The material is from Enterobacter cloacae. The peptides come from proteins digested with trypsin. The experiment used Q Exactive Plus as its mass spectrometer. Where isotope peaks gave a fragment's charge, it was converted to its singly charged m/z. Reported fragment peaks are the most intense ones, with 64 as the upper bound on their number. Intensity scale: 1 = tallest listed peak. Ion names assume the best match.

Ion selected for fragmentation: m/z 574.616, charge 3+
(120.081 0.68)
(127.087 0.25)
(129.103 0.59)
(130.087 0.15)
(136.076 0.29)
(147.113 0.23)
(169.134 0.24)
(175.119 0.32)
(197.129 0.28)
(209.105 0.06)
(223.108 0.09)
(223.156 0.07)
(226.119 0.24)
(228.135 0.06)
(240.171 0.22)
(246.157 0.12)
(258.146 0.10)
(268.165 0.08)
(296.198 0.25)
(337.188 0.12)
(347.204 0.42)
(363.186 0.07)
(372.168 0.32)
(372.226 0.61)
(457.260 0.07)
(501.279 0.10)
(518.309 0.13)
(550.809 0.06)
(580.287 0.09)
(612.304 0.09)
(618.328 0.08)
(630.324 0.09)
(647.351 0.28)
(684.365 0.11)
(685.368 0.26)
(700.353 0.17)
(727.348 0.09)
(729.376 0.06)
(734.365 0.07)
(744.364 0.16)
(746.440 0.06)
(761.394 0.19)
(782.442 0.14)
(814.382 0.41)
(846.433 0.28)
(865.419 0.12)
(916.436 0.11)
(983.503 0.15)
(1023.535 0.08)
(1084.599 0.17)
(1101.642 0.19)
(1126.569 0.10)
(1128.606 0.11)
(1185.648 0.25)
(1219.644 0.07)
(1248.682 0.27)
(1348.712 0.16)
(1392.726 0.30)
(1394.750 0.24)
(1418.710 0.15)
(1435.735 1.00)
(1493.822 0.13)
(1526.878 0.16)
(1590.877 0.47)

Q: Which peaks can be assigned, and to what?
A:
| m/z | ion |
|---|---|
| 120.081 | immonium F |
| 136.076 | immonium Y |
| 175.119 | y1 |
| 246.157 | y2 |
| 347.204 | y3 |
| 372.168 | b3 |
| 501.279 | y4-NH3 |
| 518.309 | y4 |
| 630.324 | y5-NH3 |
| 647.351 | y5 |
| 700.353 | b7 |
| 744.364 | y13++ |
| 761.394 | y6 |
| 814.382 | b8 |

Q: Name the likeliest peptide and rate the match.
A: {"YAHIGTGNFNEK[Carbamyl]TAR": "high, 90%"}